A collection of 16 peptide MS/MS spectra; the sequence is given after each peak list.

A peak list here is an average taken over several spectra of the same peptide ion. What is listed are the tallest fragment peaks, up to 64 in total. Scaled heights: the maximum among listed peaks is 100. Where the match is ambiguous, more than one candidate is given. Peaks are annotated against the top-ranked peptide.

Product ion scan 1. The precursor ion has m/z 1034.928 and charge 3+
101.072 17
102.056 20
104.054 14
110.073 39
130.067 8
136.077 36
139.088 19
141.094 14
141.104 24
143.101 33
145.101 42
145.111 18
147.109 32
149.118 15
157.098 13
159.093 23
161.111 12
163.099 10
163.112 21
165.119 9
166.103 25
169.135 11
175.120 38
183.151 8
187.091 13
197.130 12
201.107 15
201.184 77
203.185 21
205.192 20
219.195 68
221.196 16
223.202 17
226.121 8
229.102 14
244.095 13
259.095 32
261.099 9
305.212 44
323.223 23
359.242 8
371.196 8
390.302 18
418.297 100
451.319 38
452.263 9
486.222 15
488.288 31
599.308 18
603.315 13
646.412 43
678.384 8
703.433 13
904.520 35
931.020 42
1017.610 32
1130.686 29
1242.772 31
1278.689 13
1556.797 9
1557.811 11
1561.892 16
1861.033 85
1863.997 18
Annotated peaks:
mz,ion
175.12,y1 +R
359.24,y3 +LA
488.29,y4 +E
603.32,y5 +D
1278.69,y8 +NK[iTRAQ8plex]E
1561.89,y11 +GLI
1861.03,y14 +PMA
931.02,y14(2+)
418.30,b1 +[iTRAQ8plex]-I
646.41,b3 +ID
703.43,b4 +G
1242.77,b9
390.30,a1
244.10,int. DGA
371.20,int. GAEL
102.06,Imm-E
104.05,Imm-M
305.21,tag ion
Proposed peptide: [iTRAQ8plex]-IIDGAELLIPMAGLINK[iTRAQ8plex]EDELAR
Confidence in the match: high, 90%

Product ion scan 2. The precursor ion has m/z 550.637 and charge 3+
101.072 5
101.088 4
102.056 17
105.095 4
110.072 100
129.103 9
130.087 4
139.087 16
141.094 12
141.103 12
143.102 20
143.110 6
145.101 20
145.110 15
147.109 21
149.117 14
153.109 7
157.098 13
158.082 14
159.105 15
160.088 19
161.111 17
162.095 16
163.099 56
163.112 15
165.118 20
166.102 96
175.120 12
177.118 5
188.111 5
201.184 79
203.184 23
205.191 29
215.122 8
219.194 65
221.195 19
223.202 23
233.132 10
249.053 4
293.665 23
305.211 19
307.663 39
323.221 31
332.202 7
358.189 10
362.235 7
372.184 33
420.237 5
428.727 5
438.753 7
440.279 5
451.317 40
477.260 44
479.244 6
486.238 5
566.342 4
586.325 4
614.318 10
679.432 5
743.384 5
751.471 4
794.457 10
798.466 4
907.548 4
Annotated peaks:
mz,ion
451.32,y1 +K[iTRAQ8plex]
679.43,y3 +EV
794.46,y4 +N[Deamidated]
907.55,y5 +L
362.24,b1 +[iTRAQ8plex]-G
477.26,b2 +D
614.32,b3 +H
307.66,b3(2+)
372.18,b4(2+) +E
428.73,b5(2+) +L
486.24,b6(2+) +N[Deamidated]
586.33,a3
102.06,Imm-E
110.07,Imm-H
305.21,tag ion
Proposed peptide: [iTRAQ8plex]-GDHELN[Deamidated]EVK[iTRAQ8plex]
Confidence in the match: very high, 99%

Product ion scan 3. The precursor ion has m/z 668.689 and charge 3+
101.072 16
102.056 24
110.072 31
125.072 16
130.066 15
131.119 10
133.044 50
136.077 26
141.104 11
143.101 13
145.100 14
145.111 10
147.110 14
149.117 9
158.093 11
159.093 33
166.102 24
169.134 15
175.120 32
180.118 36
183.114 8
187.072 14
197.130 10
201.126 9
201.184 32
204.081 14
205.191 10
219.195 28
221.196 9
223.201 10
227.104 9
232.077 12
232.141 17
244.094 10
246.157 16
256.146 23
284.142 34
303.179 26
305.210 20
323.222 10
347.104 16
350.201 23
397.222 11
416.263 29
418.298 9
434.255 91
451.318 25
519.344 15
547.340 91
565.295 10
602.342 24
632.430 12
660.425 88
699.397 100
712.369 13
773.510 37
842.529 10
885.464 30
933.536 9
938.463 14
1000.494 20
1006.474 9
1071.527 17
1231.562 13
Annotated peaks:
mz,ion
175.12,y1 +R
232.14,y2 +G
303.18,y3 +A
416.26,y4 +L
602.34,y5 +W
699.40,y6 +P
350.20,y6(2+)
885.46,y8 +GE
1000.49,y9 +D
1071.53,y10 +A
1231.56,y11 +C[Carbamidomethyl]
434.26,b1 +[iTRAQ8plex]-E
547.34,b2 +I
660.43,b3 +L
773.51,b4 +L
933.54,b5 +C[Carbamidomethyl]
158.09,y1-NH3
519.34,a2
632.43,a3
187.07,int. AD
204.08,int. C[Carbamidomethyl]A-CO
227.10,int. EP
232.08,int. C[Carbamidomethyl]A
244.09,int. ADG
256.15,int. PW-CO
284.14,int. PW
347.10,int. C[Carbamidomethyl]AD
397.22,int. PWL
102.06,Imm-E
133.04,Imm-C(cam)
159.09,Imm-W
305.21,tag ion
Proposed peptide: [iTRAQ8plex]-EILLC[Carbamidomethyl]ADGEPWLAGR
Confidence in the match: very high, 99%

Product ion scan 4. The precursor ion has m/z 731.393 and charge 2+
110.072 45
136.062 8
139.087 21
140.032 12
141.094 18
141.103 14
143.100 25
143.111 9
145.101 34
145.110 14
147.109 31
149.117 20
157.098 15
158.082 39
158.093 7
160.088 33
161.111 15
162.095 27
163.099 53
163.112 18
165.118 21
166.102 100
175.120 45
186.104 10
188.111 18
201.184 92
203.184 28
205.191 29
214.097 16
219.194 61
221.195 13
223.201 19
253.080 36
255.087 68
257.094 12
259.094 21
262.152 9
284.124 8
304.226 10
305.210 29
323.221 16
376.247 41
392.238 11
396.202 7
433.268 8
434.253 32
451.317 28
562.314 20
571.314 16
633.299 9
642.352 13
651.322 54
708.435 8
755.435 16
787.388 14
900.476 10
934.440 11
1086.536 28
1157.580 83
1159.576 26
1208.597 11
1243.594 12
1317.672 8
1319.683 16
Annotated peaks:
mz,ion
175.12,y1 +R
787.39,y7
900.48,y8 +I
1086.54,y10 +GE
376.25,b1 +[iTRAQ8plex]-A
433.27,b2 +G
562.31,b3 +E
158.09,y1-NH3
396.20,y3-NH3
110.07,Imm-H
305.21,tag ion
Proposed peptide: [iTRAQ8plex]-AGEITAMAHTR
Confidence in the match: high, 90%

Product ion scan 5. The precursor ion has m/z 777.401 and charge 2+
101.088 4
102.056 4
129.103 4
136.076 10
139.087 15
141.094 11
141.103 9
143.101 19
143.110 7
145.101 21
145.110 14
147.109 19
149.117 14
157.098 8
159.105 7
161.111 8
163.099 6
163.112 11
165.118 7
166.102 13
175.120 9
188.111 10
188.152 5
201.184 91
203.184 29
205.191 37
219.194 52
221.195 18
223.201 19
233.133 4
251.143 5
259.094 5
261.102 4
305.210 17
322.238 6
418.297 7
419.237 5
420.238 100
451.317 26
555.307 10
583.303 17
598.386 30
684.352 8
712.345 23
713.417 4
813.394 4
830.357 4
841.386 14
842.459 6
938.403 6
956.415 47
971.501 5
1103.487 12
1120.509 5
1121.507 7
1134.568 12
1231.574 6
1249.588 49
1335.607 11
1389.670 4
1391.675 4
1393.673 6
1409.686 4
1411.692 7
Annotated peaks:
mz,ion
451.32,y1 +K[iTRAQ8plex]
598.39,y2 +F
713.42,y3 +D
842.46,y4 +E
971.50,y5 +E
1134.57,y6 +Y
420.24,b1 +[iTRAQ8plex]-D
583.30,b2 +Y
712.35,b3 +E
841.39,b4 +E
956.42,b5 +D
1103.49,b6 +F
938.40,b5-H2O
555.31,a2
684.35,a3
813.39,a4
102.06,Imm-E
136.08,Imm-Y
305.21,tag ion
Proposed peptide: [iTRAQ8plex]-DYEEDFK[iTRAQ8plex]
Confidence in the match: very high, 99%

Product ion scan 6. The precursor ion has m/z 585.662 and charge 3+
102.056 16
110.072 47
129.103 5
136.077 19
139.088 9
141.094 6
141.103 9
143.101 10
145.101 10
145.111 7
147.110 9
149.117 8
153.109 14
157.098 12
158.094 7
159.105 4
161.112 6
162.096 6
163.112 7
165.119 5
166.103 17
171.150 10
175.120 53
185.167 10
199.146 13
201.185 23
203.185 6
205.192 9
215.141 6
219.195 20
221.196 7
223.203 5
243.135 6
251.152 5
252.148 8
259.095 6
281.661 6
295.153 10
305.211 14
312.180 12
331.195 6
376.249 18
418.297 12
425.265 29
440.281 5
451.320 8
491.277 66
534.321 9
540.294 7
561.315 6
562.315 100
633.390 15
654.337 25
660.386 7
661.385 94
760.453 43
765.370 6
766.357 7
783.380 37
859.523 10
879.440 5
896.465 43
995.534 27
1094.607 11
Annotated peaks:
mz,ion
175.12,y1 +R
312.18,y2 +H
425.27,y3 +L
540.29,y4 +D
654.34,y5 +N
783.38,y6 +E
896.47,y7 +L
995.53,y8 +V
1094.61,y9 +V
376.25,b1 +[iTRAQ8plex]-A
491.28,b2 +D
562.32,b3 +A
661.39,b4 +V
760.45,b5 +V
859.52,b6 +V
158.09,y1-NH3
295.15,y2-NH3
765.37,y6-H2O
766.36,y6-NH3
879.44,y7-NH3
534.32,a3
633.39,a4
171.15,int. VV-CO
199.15,int. VV
215.14,int. LE-CO
243.14,int. LE
251.15,int. LH
102.06,Imm-E
110.07,Imm-H
305.21,tag ion
Proposed peptide: [iTRAQ8plex]-ADAVVVLENDLHR
Confidence in the match: very high, 99%

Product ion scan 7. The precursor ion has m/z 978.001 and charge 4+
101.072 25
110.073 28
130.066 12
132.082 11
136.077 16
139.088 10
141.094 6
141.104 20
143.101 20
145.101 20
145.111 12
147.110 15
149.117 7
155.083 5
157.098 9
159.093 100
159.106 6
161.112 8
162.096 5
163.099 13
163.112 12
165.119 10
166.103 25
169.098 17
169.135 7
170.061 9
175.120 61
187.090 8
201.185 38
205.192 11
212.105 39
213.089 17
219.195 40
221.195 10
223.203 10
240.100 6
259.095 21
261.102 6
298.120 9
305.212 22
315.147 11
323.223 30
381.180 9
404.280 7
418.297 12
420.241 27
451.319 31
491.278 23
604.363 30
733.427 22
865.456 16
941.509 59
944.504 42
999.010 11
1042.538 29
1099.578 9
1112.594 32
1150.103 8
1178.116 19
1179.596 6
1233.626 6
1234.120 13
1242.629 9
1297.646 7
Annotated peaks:
mz,ion
175.12,y1 +R
941.51,y16(2+)
999.01,y17(2+) +N[Deamidated]
1042.54,y18(2+) +S
1178.12,y21(2+) +GTL
420.24,b1 +[iTRAQ8plex]-D
491.28,b2 +A
604.36,b3 +L
944.50,b6 +QPD
1112.59,b8 +PA
1233.63,y22-NH3(2+)
1297.65,y23-NH3(2+)
381.18,int. PDPA
101.07,Imm-Q
159.09,Imm-W
305.21,tag ion
1234.12,y22-NH3(2+)+i
Proposed peptide: [iTRAQ8plex]-DALQPDPAWQQGTLSN[Deamidated]GLQWQVLTTPQRPSDR
Confidence in the match: high, 90%

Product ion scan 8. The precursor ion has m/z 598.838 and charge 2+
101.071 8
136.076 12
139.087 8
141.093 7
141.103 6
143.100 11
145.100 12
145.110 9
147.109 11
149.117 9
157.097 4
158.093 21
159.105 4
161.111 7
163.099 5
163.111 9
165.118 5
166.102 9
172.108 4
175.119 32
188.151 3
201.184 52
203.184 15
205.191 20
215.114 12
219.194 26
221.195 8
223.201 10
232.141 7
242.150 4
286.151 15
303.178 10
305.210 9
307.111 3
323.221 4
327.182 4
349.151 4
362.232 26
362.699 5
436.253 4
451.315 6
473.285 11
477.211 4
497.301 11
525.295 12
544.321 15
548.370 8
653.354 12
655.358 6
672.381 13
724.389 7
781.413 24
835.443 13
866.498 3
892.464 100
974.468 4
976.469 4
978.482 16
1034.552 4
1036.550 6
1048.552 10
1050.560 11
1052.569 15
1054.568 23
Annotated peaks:
mz,ion
175.12,y1 +R
232.14,y2 +G
303.18,y3 +A
473.29,y5 +GI
544.32,y6 +A
672.38,y7 +Q
835.44,y8 +Y
362.23,b1 +[iTRAQ8plex]-G
525.30,b2 +Y
653.35,b3 +Q
724.39,b4 +A
781.41,b5 +G
158.09,y1-NH3
215.11,y2-NH3
286.15,y3-NH3
655.36,y7-NH3
497.30,a2
242.15,int. AGI
101.07,Imm-Q
136.08,Imm-Y
305.21,tag ion
Proposed peptide: [iTRAQ8plex]-GYQAGIAGR
Confidence in the match: very high, 99%

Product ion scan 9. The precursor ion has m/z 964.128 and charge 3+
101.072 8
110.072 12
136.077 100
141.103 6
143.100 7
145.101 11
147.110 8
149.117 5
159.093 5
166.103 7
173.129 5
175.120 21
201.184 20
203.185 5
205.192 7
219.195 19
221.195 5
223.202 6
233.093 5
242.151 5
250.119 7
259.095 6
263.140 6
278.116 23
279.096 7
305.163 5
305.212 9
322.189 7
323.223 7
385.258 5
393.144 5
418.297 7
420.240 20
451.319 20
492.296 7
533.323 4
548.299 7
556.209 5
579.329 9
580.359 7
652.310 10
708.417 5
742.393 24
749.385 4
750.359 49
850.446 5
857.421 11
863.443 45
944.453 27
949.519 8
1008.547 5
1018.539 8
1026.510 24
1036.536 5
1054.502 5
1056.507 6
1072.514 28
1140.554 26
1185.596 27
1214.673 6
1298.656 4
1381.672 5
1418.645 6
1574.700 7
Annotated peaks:
mz,ion
175.12,y1 +R
322.19,y2 +F
492.30,y4 +GL
579.33,y5 +S
742.39,y6 +Y
857.42,y7 +D
944.45,y8 +S
1072.51,y9 +Q
1185.60,y10 +L
420.24,b1 +[iTRAQ8plex]-D
548.30,b2 +Q
750.36,b4 +SD
863.44,b5 +I
1026.51,b6 +Y
1140.55,b7 +N
1418.65,b9 +YD
305.16,y2-NH3
1054.50,y9-H2O
1574.70,b11-H2O
242.15,int. LQ
250.12,int. YN-CO
278.12,int. YN
279.10,int. YD
393.14,int. NYD
556.21,int. YNYD
101.07,Imm-Q
136.08,Imm-Y
305.21,tag ion
Proposed peptide: [iTRAQ8plex]-DQSDIYNYDSSLLQSDYSGLFR
Confidence in the match: very high, 99%

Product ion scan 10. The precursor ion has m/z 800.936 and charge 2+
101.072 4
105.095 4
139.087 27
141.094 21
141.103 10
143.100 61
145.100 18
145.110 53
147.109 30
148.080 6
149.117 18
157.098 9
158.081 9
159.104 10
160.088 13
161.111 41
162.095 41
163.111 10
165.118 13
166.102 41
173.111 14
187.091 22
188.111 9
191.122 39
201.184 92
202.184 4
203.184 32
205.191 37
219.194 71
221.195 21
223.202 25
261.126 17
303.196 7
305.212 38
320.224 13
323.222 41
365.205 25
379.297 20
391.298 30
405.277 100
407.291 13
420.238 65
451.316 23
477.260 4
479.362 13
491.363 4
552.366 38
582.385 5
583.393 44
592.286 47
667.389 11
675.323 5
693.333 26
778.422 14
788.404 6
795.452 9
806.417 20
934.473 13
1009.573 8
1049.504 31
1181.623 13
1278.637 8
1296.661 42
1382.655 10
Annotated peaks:
mz,ion
451.32,y1 +K[iTRAQ8plex]
552.37,y2 +T
667.39,y3 +D
795.45,y4 +Q
1009.57,y6 +TI
1181.62,y8 +GD
420.24,b1 +[iTRAQ8plex]-D
477.26,b2 +G
592.29,b3 +D
693.33,b4 +T
806.42,b5 +I
934.47,b6 +Q
1049.50,b7 +D
778.42,y4-NH3
675.32,b4-H2O
788.40,b5-H2O
101.07,Imm-Q
305.21,tag ion
Proposed peptide: [iTRAQ8plex]-DGDTIQDTK[iTRAQ8plex]
Confidence in the match: very high, 99%

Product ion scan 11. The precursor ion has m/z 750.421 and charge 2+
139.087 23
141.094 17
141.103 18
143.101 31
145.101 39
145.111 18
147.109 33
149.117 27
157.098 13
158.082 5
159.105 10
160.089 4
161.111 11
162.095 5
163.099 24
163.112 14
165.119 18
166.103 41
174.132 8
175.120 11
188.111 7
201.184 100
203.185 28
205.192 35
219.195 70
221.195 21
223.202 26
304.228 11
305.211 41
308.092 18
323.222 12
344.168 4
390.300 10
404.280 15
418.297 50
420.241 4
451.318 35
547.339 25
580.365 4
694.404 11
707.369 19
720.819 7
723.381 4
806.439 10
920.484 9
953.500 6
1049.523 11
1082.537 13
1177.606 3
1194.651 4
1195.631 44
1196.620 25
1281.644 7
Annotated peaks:
mz,ion
451.32,y1 +K[iTRAQ8plex]
580.37,y2 +E
694.40,y3 +N
953.50,y5 +C[Carbamidomethyl]V
1082.54,y6 +E
418.30,b1 +[iTRAQ8plex]-I
547.34,b2 +E
707.37,b3 +C[Carbamidomethyl]
806.44,b4 +V
920.48,b5 +N
1049.52,b6 +E
390.30,a1
305.21,tag ion
Proposed peptide: [iTRAQ8plex]-IEC[Carbamidomethyl]VNEK[iTRAQ8plex]
Confidence in the match: very high, 99%

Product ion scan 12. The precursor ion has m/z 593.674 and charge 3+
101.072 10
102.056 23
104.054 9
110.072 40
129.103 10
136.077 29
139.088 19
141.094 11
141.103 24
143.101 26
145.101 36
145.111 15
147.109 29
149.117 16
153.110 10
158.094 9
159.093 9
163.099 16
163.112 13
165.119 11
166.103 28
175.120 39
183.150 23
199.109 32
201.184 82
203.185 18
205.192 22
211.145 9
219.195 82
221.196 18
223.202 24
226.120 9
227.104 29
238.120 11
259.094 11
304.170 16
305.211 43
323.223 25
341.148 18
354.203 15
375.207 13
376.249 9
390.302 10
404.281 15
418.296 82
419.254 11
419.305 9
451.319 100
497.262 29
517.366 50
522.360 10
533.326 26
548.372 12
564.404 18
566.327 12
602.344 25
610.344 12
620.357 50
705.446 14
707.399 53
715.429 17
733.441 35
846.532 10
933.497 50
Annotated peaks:
mz,ion
175.12,y1 +R
497.26,y5
610.34,y6 +L
707.40,y7 +P
354.20,y7(2+)
933.50,y9 +PE
418.30,b1 +[iTRAQ8plex]-I
533.33,b2 +D
620.36,b3 +S
733.44,b4 +I
846.53,b5 +I
158.09,y1-NH3
602.34,b3-H2O
715.43,b4-H2O
390.30,a1
705.45,a4
102.06,Imm-E
110.07,Imm-H
305.21,tag ion
419.31,b1+i
Proposed peptide: [iTRAQ8plex]-IDSIIPEPLGGAHR
Confidence in the match: very high, 99%

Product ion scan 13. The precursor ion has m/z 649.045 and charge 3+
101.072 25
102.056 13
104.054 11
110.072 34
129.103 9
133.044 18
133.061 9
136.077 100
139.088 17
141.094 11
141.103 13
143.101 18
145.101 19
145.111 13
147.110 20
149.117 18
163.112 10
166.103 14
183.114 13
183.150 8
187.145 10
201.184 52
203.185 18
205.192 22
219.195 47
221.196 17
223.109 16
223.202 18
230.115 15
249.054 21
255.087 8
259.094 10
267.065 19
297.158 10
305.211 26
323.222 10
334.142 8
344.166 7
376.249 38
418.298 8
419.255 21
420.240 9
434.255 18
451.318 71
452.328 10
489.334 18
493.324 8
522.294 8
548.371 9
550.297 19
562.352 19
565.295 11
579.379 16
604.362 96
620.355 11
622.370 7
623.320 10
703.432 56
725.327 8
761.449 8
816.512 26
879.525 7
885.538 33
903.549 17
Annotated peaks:
mz,ion
451.32,y1 +K[iTRAQ8plex]
579.38,y2 +Q
879.53,y5 +TQA
376.25,b1 +[iTRAQ8plex]-A
489.33,b2 +I
604.36,b3 +D
703.43,b4 +V
816.51,b5 +L
903.55,b6 +S
562.35,y2-NH3
761.45,y4-NH3
885.54,b6-H2O
101.07,Imm-Q
136.08,Imm-Y
305.21,tag ion
452.33,y1+i
Proposed peptide: [iTRAQ8plex]-AIDVLSYTQAQK[iTRAQ8plex]
Confidence in the match: very high, 99%

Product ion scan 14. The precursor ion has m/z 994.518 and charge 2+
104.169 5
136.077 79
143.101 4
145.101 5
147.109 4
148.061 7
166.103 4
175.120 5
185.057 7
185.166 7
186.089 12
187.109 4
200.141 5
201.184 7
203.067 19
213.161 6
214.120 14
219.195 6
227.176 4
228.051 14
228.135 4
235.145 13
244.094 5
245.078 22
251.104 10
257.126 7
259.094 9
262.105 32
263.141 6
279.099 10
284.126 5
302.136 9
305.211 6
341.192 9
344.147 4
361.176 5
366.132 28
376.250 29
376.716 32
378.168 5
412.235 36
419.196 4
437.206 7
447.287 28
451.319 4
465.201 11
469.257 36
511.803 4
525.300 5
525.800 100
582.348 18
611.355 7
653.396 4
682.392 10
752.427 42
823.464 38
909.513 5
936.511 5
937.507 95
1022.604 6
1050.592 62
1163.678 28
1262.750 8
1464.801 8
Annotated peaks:
mz,ion
148.06,y1 +E
262.11,y2 +N
361.18,y3 +V
376.25,b1 +[iTRAQ8plex]-A
447.29,b2 +A
752.43,b5 +YAA
823.46,b6 +A
937.51,b7 +N
1050.59,b8 +L
1163.68,b9 +L
1262.75,b10 +V
1464.80,b12 +SD
244.09,y2-H2O
245.08,y2-NH3
344.15,y3-NH3
909.51,a7
1022.60,a8
185.06,int. SD-H2O
185.17,int. LV-CO
186.09,int. AN
187.11,int. VS
200.14,int. NL-CO
203.07,int. SD
213.16,int. LV
214.12,int. VN
227.18,int. LL
228.14,int. NL
235.15,int. YV-CO
251.10,int. DY-CO
257.13,int. AAN
263.14,int. YV
279.10,int. DY
284.13,int. VSD-H2O
302.14,int. VSD
366.13,int. SDY
378.17,int. DYV
465.20,int. VSDY
136.08,Imm-Y
305.21,tag ion
Proposed peptide: [iTRAQ8plex]-AAYAAANLLVSDYVNE
Confidence in the match: very high, 99%

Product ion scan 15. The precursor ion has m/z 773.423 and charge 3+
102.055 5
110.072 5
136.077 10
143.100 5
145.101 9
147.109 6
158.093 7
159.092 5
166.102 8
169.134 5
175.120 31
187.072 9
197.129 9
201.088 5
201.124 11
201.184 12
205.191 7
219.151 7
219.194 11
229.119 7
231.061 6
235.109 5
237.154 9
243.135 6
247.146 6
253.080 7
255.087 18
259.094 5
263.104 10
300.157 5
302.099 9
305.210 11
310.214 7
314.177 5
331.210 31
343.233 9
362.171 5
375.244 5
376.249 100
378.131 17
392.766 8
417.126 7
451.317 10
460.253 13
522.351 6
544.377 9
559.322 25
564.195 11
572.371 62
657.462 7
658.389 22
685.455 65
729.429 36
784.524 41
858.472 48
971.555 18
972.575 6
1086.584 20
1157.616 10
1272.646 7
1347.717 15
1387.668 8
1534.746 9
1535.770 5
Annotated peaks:
mz,ion
175.12,y1 +R
331.21,y3 +GV
460.25,y4 +E
559.32,y5 +V
658.39,y6 +V
729.43,y7 +A
858.47,y8 +E
971.56,y9 +I
1086.58,y10 +D
1157.62,y11 +A
1272.65,y12 +D
1387.67,y13 +D
1534.75,y14 +F
376.25,b1 +[iTRAQ8plex]-A
572.37,b3 +PV
685.46,b4 +I
784.52,b5 +V
1347.72,b10
158.09,y1-NH3
544.38,a3
657.46,a4
169.13,int. PV-CO
187.07,int. DA
197.13,int. PV
201.09,int. EA
201.12,int. DI-CO
219.15,int. VF-CO
229.12,int. DI
231.06,int. DD
235.11,int. FD-CO
243.14,int. IE
247.15,int. VF
263.10,int. FD
300.16,int. ADI
302.10,int. DDA
310.21,int. PVI
314.18,int. IEA
362.17,int. VFD
378.13,int. FDD
417.13,int. DDAD
102.06,Imm-E
305.21,tag ion
1535.77,y14+i
Proposed peptide: [iTRAQ8plex]-APVIVFDDADIEAVVEGVR
Confidence in the match: very high, 99%

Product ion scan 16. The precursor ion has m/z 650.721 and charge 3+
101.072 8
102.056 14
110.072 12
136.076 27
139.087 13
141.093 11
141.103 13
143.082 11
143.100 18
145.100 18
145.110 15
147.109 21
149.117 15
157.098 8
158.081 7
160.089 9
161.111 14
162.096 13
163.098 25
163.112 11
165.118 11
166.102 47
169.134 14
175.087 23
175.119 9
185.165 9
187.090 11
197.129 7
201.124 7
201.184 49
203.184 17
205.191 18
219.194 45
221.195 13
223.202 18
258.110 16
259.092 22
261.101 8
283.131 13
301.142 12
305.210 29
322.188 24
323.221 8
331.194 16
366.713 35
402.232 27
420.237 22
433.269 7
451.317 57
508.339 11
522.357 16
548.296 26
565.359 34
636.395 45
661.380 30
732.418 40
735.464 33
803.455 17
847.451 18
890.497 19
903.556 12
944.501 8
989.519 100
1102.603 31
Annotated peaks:
mz,ion
451.32,y1 +K[iTRAQ8plex]
565.36,y2 +N
636.40,y3 +A
735.46,y4 +V
420.24,b1 +[iTRAQ8plex]-D
548.30,b2 +Q
661.38,b3 +L
732.42,b4 +A
803.46,b5 +A
989.52,b7 +AD
1102.60,b8 +I
258.11,int. AAD
101.07,Imm-Q
305.21,tag ion
Proposed peptide: [iTRAQ8plex]-DQLAAADIIVANK[iTRAQ8plex]
Confidence in the match: very high, 99%

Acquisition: In terms of species, the sample is from Escherichia coli. The fragments were produced by HCD.